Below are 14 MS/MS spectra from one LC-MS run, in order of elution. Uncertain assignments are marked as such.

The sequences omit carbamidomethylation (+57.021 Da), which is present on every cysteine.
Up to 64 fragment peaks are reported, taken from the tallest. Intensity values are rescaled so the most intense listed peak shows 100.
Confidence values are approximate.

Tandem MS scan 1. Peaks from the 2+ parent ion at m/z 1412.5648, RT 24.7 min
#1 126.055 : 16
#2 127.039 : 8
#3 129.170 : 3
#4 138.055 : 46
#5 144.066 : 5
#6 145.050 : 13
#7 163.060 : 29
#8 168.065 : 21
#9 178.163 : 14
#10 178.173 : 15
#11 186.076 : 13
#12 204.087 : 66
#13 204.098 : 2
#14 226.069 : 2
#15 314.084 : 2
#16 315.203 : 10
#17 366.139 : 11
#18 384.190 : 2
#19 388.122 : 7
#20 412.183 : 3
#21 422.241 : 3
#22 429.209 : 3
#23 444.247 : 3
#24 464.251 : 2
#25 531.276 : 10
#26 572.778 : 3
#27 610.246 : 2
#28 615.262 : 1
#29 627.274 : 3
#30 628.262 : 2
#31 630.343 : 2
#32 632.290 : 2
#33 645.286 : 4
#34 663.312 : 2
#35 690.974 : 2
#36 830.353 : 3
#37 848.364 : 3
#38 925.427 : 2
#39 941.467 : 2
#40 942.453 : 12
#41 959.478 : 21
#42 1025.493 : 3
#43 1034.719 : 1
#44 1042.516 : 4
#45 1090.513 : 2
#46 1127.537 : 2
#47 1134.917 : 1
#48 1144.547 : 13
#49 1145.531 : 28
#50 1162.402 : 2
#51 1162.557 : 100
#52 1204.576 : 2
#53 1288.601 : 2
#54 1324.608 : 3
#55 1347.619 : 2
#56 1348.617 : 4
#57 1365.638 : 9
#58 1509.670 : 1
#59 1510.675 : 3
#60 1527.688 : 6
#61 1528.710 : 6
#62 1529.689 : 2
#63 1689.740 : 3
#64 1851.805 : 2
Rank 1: QSN(HexNAc2Hex9)VSEPAK
How sure: 0.90
Backbone bonds with an ion: 4 of 8
Measured neutral mass: 2823.115 Da
Annotation: 315.203 y3 +PAK; 444.247 y4 +E; 531.276 y5 +S; 630.343 y6 +V; 429.209 b4; 645.286 b6 +SE; 412.183 b4-NH3; 627.274 b6-H2O; 628.262 b6-NH3; 138.055 oxonium HexNAc fragment; 144.066 oxonium HexNAc fragment; 168.065 oxonium HexNAc-2H2O; 186.076 oxonium HexNAc-H2O; 204.087 oxonium HexNAc; 366.139 oxonium HexHexNAc; 959.478 Y0; 1162.557 Y1; 1365.638 Y2; 1527.688 Y3; 1689.740 Y4; 1851.805 Y5

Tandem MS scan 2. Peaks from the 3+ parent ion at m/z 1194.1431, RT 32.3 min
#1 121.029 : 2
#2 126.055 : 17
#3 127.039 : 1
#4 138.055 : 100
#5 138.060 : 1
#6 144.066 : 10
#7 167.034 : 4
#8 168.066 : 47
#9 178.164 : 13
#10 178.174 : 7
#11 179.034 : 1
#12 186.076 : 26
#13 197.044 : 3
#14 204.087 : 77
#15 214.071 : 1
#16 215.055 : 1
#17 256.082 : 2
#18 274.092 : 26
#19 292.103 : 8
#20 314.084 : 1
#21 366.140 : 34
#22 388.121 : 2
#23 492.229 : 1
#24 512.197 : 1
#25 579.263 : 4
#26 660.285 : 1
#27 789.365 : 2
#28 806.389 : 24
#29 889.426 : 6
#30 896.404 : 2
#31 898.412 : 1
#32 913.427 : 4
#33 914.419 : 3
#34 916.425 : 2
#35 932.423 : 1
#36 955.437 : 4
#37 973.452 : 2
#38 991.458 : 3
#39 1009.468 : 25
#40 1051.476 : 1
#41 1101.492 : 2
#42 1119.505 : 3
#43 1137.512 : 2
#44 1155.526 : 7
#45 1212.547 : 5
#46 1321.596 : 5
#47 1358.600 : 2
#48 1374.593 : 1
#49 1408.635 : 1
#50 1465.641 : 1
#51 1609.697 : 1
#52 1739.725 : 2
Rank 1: NISSEEK plus an N-glycan near 2774 Da; its composition is open
How sure: 0.90
Measured neutral mass: 3579.407 Da
Annotation: 492.229 y4; 579.263 y5 +S; 660.285 b6; 138.055 oxonium HexNAc fragment; 144.066 oxonium HexNAc fragment; 168.066 oxonium HexNAc-2H2O; 186.076 oxonium HexNAc-H2O; 204.087 oxonium HexNAc; 274.092 oxonium NeuAc-H2O; 292.103 oxonium NeuAc; 366.140 oxonium HexHexNAc; 512.197 oxonium HexHexNAcFuc; 806.389 Y0; 1009.468 Y1; 1155.526 Y1+Fuc; 1212.547 Y2; 1358.600 Y2+Fuc; 1374.593 Y3

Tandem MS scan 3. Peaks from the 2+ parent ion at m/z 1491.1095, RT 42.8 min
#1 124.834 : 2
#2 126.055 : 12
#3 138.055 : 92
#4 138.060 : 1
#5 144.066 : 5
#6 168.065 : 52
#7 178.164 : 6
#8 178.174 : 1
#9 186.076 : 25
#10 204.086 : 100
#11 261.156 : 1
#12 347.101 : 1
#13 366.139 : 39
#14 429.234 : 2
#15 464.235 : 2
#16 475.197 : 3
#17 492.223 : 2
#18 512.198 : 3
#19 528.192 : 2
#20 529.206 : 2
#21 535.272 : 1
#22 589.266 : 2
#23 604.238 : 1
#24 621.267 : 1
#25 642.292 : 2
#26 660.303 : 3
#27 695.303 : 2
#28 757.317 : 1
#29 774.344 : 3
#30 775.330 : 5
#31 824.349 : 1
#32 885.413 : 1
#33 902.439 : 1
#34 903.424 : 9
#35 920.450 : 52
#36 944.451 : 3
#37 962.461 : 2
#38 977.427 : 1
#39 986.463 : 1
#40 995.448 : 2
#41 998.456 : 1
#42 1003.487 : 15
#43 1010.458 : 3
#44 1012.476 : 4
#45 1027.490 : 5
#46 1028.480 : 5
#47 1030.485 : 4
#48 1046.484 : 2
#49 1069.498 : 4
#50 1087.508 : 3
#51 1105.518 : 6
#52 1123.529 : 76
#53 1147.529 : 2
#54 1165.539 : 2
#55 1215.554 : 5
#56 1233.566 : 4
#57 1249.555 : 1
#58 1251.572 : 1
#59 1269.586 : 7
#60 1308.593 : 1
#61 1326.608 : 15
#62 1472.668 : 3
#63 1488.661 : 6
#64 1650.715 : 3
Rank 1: LSVECANK with an N-glycan of about 2061 Da, composition not settled
How sure: 0.90
Measured neutral mass: 2980.204 Da
Annotation: 261.156 y2 +NK; 492.223 y4 +CA; 621.267 y5 +E; 429.234 b4; 589.266 b5 +C; 660.303 b6 +A; 774.344 b7 +N; 475.197 y4-NH3; 604.238 y5-NH3; 642.292 b6-H2O; 757.317 b7-NH3; 138.055 oxonium HexNAc fragment; 144.066 oxonium HexNAc fragment; 168.065 oxonium HexNAc-2H2O; 186.076 oxonium HexNAc-H2O; 204.086 oxonium HexNAc; 366.139 oxonium HexHexNAc; 512.198 oxonium HexHexNAcFuc; 528.192 oxonium Hex2HexNAc; 920.450 Y0; 1123.529 Y1; 1269.586 Y1+Fuc; 1326.608 Y2; 1472.668 Y2+Fuc; 1488.661 Y3; 1650.715 Y4

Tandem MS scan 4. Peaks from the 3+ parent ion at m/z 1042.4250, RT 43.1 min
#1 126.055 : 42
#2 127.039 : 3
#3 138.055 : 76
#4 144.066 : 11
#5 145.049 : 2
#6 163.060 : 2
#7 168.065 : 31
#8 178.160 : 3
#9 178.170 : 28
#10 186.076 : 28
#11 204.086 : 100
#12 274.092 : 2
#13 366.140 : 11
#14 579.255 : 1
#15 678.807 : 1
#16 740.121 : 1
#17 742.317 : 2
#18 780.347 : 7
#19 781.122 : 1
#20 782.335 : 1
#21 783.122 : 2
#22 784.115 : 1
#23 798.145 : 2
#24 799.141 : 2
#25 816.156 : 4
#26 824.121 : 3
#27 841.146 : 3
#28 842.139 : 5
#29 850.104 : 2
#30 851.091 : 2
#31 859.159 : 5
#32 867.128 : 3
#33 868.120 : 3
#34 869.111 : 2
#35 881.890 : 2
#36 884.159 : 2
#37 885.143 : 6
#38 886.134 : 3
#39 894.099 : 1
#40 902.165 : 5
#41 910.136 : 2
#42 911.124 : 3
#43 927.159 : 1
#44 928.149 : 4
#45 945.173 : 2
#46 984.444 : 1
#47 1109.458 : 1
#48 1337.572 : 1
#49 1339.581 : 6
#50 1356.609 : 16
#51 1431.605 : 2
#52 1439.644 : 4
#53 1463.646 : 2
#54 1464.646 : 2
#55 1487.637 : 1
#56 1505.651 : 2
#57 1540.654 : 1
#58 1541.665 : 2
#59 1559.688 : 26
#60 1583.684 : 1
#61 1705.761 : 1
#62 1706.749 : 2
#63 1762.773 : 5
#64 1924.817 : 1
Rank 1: KEDIEYGN(HexNAc4Hex5Fuc1)CTK
How sure: 0.90
Backbone bonds with an ion: 4 of 10
Measured neutral mass: 3124.253 Da
Annotation: 579.255 y5; 742.317 y6 +Y; 984.444 y8 +IE; 1109.458 b9; 138.055 oxonium HexNAc fragment; 144.066 oxonium HexNAc fragment; 168.065 oxonium HexNAc-2H2O; 186.076 oxonium HexNAc-H2O; 204.086 oxonium HexNAc; 366.140 oxonium HexHexNAc; 678.807 Y0²⁺; 780.347 Y1²⁺; 881.890 Y2²⁺; 1356.609 Y0; 1559.688 Y1; 1705.761 Y1+Fuc; 1762.773 Y2; 1924.817 Y3

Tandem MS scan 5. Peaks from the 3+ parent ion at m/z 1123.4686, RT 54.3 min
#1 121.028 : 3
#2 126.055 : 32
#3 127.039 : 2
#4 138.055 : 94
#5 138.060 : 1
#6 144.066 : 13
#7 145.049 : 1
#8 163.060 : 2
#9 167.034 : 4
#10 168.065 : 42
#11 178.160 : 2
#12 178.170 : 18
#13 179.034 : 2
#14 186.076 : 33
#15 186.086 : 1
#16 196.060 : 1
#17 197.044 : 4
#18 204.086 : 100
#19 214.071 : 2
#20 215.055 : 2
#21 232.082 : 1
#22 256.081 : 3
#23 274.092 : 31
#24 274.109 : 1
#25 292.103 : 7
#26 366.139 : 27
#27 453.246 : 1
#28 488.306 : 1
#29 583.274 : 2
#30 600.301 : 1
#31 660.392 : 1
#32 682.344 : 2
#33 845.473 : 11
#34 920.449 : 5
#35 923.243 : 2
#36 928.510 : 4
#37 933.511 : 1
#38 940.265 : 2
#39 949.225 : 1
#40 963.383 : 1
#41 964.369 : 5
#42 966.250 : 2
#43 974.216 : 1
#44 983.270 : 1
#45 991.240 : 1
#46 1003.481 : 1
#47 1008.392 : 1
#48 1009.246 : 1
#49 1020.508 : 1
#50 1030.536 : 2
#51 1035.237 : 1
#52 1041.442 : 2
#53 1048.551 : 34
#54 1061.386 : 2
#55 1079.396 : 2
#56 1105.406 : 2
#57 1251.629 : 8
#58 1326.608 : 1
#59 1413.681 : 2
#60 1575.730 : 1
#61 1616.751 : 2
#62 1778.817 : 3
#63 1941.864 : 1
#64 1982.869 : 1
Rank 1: AN(HexNAc7Hex5NeuAc1)ATIEVK
How sure: 0.90
Backbone bonds with an ion: 3 of 7
Measured neutral mass: 3367.384 Da
Annotation: 488.306 y4; 660.392 y6 +AT; 186.086 b2 +AN; 600.301 b6; 453.246 b5-H2O; 583.274 b6-NH3; 682.344 b7-NH3; 138.055 oxonium HexNAc fragment; 144.066 oxonium HexNAc fragment; 168.065 oxonium HexNAc-2H2O; 186.076 oxonium HexNAc-H2O; 204.086 oxonium HexNAc; 274.092 oxonium NeuAc-H2O; 292.103 oxonium NeuAc; 366.139 oxonium HexHexNAc; 845.473 Y0; 1048.551 Y1; 1251.629 Y2; 1413.681 Y3; 1575.730 Y4

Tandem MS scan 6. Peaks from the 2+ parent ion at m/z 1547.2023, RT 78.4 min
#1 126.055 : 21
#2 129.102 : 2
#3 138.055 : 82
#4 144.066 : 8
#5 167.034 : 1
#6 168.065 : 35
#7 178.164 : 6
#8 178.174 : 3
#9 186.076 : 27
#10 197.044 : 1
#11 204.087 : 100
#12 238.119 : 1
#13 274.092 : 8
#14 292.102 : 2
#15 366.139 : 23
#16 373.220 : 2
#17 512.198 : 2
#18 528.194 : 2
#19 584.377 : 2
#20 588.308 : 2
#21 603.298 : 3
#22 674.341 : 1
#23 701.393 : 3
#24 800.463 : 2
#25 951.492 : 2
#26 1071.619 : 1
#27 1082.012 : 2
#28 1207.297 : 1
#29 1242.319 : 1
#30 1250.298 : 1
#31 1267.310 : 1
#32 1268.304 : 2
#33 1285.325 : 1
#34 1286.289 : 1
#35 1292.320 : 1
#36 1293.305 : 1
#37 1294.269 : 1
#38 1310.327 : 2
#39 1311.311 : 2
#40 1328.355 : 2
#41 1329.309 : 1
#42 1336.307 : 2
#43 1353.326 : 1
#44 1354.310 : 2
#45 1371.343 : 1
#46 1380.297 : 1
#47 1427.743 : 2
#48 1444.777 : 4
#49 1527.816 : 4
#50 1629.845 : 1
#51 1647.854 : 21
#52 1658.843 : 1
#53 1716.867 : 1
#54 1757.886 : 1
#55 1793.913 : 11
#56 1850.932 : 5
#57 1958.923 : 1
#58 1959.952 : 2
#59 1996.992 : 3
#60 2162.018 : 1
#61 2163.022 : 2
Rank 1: ANSTGTLVITNPTR plus an N-glycan near 1648 Da; its composition is open, taking the precursor as the M+1 isotope peak
How sure: 0.90
Measured neutral mass: 3092.390 Da
Annotation: 373.220 y3 +PTR; 588.308 y5 +TN; 701.393 y6 +I; 800.463 y7 +V; 1071.619 y10 +GTL; 138.055 oxonium HexNAc fragment; 144.066 oxonium HexNAc fragment; 168.065 oxonium HexNAc-2H2O; 186.076 oxonium HexNAc-H2O; 204.087 oxonium HexNAc; 366.139 oxonium HexHexNAc; 512.198 oxonium HexHexNAcFuc; 528.194 oxonium Hex2HexNAc; 1444.777 Y0; 1647.854 Y1; 1793.913 Y1+Fuc; 1850.932 Y2; 1996.992 Y2+Fuc

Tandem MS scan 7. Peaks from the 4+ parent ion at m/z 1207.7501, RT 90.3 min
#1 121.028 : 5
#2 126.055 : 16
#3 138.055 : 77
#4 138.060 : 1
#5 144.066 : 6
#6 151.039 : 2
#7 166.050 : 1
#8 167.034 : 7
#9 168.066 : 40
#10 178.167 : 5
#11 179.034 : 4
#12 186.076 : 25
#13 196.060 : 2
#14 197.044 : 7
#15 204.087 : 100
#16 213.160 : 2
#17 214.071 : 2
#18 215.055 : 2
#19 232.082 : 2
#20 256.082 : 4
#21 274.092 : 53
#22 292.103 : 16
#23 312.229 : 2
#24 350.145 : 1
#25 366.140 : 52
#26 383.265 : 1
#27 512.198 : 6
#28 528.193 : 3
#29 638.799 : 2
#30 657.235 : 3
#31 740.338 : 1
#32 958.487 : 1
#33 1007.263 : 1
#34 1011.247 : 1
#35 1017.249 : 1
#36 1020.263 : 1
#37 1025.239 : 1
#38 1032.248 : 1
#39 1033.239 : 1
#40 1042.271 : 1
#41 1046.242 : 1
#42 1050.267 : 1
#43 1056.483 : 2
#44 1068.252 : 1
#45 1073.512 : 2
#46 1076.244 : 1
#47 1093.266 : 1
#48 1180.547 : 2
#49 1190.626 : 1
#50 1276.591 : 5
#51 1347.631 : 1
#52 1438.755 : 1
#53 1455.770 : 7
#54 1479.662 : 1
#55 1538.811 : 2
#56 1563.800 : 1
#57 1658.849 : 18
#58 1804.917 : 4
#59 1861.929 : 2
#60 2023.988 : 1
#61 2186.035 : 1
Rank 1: VLVAPPSEEAN(HexNAc6Hex7Fuc1NeuAc3)TTK
How sure: 0.90
Backbone bonds with an ion: 3 of 13
Measured neutral mass: 4826.971 Da
Annotation: 1073.512 y10; 213.160 b2 +VL; 312.229 b3 +V; 383.265 b4 +A; 1056.483 y10-NH3; 1190.626 b12-H2O; 138.055 oxonium HexNAc fragment; 144.066 oxonium HexNAc fragment; 168.066 oxonium HexNAc-2H2O; 186.076 oxonium HexNAc-H2O; 204.087 oxonium HexNAc; 274.092 oxonium NeuAc-H2O; 292.103 oxonium NeuAc; 366.140 oxonium HexHexNAc; 512.198 oxonium HexHexNAcFuc; 528.193 oxonium Hex2HexNAc; 657.235 oxonium HexHexNAcNeuAc; 1455.770 Y0; 1658.849 Y1; 1804.917 Y1+Fuc; 1861.929 Y2; 2023.988 Y3; 2186.035 Y4

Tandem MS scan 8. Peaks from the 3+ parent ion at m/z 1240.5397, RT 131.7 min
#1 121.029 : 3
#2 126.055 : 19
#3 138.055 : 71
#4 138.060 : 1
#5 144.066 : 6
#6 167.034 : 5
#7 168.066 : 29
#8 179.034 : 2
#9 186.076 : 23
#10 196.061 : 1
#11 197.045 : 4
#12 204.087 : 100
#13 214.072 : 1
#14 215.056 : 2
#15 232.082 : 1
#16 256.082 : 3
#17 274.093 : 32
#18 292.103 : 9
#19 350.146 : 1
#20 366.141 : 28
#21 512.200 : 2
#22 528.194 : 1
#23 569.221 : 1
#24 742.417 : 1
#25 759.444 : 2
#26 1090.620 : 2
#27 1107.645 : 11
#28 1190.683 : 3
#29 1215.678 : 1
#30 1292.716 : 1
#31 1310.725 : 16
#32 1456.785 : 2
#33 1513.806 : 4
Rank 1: no confident match
Measured neutral mass: 3718.597 Da

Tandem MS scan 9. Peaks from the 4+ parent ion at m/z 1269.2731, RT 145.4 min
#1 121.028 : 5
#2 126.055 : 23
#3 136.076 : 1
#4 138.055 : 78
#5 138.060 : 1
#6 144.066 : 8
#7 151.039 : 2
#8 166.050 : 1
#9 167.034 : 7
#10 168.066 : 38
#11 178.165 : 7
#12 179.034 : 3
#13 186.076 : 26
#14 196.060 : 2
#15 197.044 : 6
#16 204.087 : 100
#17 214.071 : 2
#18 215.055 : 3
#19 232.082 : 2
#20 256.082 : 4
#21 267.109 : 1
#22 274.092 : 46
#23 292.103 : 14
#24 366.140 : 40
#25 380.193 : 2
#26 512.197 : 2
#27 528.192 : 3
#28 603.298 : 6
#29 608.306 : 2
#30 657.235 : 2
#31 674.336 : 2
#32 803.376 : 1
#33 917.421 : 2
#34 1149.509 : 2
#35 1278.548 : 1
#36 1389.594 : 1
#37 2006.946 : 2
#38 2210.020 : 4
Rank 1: AVISMLNETMNEAPEETK, glycosylated (about 3065 Da of glycan, composition uncertain), taking the precursor as the M+2 isotope peak
How sure: 0.90
Measured neutral mass: 5073.063 Da
Annotation: 603.298 y5; 674.336 y6 +A; 803.376 y7 +E; 917.421 y8 +N; 1149.509 y10 +TM; 1278.548 y11 +E; 138.055 oxonium HexNAc fragment; 144.066 oxonium HexNAc fragment; 168.066 oxonium HexNAc-2H2O; 186.076 oxonium HexNAc-H2O; 204.087 oxonium HexNAc; 274.092 oxonium NeuAc-H2O; 292.103 oxonium NeuAc; 366.140 oxonium HexHexNAc; 512.197 oxonium HexHexNAcFuc; 528.192 oxonium Hex2HexNAc; 657.235 oxonium HexHexNAcNeuAc; 2006.946 Y0; 2210.020 Y1

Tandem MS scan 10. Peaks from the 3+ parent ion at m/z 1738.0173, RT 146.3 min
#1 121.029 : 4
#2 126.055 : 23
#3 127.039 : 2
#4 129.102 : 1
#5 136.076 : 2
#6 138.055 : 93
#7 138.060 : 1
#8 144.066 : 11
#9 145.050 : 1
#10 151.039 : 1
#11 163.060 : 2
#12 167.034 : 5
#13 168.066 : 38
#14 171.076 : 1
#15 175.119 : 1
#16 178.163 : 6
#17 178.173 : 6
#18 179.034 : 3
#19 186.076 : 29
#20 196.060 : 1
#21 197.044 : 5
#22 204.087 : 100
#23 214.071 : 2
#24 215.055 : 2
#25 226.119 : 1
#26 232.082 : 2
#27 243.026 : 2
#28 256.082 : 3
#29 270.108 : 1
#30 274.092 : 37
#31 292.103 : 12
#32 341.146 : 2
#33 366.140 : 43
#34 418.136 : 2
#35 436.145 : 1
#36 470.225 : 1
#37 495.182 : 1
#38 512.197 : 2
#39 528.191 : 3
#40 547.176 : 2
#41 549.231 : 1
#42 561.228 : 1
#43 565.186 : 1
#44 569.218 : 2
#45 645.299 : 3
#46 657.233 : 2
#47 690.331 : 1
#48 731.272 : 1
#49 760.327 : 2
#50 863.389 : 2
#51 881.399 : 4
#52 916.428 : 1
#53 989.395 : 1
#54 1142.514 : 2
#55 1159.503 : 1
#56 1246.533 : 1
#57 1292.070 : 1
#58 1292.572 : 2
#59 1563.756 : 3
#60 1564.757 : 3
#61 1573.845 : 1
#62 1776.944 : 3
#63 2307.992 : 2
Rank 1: no peptide assigned
Measured neutral mass: 5211.030 Da

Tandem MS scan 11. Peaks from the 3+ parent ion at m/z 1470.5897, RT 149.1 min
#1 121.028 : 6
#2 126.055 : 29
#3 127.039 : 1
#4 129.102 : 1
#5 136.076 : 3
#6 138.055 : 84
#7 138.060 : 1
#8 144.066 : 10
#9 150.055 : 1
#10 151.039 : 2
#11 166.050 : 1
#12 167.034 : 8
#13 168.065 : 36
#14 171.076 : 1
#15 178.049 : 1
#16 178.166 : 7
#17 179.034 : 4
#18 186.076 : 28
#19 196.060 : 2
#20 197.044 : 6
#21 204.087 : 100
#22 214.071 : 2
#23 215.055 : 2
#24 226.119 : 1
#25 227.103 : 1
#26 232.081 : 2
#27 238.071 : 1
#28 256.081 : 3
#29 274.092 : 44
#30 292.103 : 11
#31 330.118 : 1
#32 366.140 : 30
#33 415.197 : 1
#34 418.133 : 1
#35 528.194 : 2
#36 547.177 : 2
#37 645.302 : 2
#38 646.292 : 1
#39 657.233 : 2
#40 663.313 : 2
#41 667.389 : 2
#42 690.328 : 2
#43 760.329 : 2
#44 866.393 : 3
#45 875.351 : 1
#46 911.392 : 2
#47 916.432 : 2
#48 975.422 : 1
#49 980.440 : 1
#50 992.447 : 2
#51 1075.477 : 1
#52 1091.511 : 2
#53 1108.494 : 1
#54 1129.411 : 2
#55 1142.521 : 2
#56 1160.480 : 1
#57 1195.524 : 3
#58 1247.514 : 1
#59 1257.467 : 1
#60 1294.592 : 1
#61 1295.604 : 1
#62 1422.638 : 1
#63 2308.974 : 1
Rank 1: unidentified
Measured neutral mass: 4408.747 Da

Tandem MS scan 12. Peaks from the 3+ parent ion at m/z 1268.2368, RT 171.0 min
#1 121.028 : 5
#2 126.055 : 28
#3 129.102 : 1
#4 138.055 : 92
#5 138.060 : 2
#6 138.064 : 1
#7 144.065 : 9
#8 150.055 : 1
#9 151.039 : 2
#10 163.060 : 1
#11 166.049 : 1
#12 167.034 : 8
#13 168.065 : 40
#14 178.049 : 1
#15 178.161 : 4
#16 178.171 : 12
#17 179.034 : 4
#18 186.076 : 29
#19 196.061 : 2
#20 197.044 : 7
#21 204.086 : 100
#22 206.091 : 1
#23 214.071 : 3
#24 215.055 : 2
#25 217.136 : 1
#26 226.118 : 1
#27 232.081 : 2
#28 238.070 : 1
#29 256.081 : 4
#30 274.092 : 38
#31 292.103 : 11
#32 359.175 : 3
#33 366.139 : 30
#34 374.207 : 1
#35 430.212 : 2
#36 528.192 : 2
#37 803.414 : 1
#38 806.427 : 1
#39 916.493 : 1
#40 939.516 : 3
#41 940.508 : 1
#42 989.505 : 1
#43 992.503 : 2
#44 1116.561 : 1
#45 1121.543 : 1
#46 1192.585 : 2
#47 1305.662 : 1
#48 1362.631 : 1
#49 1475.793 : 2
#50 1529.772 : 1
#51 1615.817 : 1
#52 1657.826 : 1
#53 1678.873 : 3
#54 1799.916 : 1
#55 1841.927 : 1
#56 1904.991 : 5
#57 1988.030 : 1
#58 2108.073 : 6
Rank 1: LMNAPLYLAEWQNITK, glycosylated (about 1898 Da of glycan, composition uncertain)
How sure: 0.90
Measured neutral mass: 3801.689 Da
Annotation: 989.505 y8; 1475.793 y12; 359.175 b3 +LMN; 430.212 b4 +A; 803.414 b7 +PLY; 916.493 b8 +L; 1116.561 b10 +AE; 1657.826 b14; 129.102 y1-H2O; 217.136 a2; 138.055 oxonium HexNAc fragment; 144.065 oxonium HexNAc fragment; 168.065 oxonium HexNAc-2H2O; 186.076 oxonium HexNAc-H2O; 204.086 oxonium HexNAc; 274.092 oxonium NeuAc-H2O; 292.103 oxonium NeuAc; 366.139 oxonium HexHexNAc; 528.192 oxonium Hex2HexNAc; 1904.991 Y0; 2108.073 Y1; 374.207 internal PLY

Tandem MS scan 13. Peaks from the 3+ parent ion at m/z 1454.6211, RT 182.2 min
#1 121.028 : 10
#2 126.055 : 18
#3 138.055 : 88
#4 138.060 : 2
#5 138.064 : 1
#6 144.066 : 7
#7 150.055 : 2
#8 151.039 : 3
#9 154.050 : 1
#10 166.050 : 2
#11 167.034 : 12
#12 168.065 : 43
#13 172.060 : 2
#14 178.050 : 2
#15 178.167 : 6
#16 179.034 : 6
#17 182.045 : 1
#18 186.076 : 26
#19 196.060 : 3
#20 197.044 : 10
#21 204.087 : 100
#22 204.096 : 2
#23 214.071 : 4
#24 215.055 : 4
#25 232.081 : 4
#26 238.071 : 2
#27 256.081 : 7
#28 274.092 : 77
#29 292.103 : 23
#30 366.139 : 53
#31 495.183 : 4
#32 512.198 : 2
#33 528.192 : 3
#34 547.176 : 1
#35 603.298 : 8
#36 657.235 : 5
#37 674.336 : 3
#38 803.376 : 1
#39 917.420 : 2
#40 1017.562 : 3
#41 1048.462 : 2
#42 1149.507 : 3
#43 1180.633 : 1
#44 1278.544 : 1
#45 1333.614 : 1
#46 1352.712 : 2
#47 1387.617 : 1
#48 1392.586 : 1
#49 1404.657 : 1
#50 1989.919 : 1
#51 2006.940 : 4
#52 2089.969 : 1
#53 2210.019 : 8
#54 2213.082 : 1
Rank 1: no confident match
Measured neutral mass: 4360.841 Da

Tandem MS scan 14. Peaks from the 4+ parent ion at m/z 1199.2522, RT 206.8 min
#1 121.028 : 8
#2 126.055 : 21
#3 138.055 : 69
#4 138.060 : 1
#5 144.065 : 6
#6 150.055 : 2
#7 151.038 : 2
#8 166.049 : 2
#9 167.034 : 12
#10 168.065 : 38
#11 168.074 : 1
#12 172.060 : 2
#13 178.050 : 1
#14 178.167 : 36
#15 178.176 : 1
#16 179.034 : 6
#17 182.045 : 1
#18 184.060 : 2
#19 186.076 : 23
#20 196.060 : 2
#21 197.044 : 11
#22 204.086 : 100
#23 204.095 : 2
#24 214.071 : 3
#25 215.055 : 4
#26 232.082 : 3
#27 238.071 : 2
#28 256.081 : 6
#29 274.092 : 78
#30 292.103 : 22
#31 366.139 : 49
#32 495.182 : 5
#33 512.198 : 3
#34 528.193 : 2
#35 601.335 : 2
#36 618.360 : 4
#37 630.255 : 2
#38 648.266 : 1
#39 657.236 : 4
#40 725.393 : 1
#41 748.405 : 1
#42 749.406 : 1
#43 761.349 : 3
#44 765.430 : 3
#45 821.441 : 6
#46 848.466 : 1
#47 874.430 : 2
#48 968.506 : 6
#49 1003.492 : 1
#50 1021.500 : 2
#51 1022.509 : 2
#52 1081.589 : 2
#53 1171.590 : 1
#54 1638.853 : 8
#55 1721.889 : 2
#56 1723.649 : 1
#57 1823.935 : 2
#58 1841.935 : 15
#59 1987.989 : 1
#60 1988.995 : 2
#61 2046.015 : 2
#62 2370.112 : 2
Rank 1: MTQESALIFPFLNK, glycosylated (about 3155 Da of glycan, composition uncertain)
How sure: 0.90
Measured neutral mass: 4792.980 Da
Annotation: 618.360 y5; 765.430 y6 +F; 648.266 b6; 761.349 b7 +L; 874.430 b8 +I; 1021.500 b9 +F; 601.335 y5-NH3; 748.405 y6-NH3; 630.255 b6-H2O; 1003.492 b9-H2O; 138.055 oxonium HexNAc fragment; 144.065 oxonium HexNAc fragment; 168.065 oxonium HexNAc-2H2O; 186.076 oxonium HexNAc-H2O; 204.086 oxonium HexNAc; 274.092 oxonium NeuAc-H2O; 292.103 oxonium NeuAc; 366.139 oxonium HexHexNAc; 512.198 oxonium HexHexNAcFuc; 528.193 oxonium Hex2HexNAc; 657.236 oxonium HexHexNAcNeuAc; 1638.853 Y0; 1841.935 Y1; 1987.989 Y1+Fuc; 1022.509 b9+i; 1988.995 Y1+Fuc+i

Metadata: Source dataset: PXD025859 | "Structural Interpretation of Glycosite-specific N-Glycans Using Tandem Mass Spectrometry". The study develops StrucGP, an algorithm for interpreting site-specific N-glycan structures on intact glycopeptides from tandem mass spectra. Intact glycopeptides from mouse brain, Drosophila cells and a mixture of four standard glycoproteins were analysed, using different combinations of desalting and enrichment columns and exoglycosidase digestions (sialidase, fucosidase, hexosaminidase, galactosidase) to validate the structure assignments. Experimental condition: organism: Mus musculus; material: brain; treatment: untreated; extract: C18 desalting, MAX then HILIC glycopeptide enrichment. Proteolysis: trypsin. MS/MS on Orbitrap Fusion Lumos, fragmentation by HCD.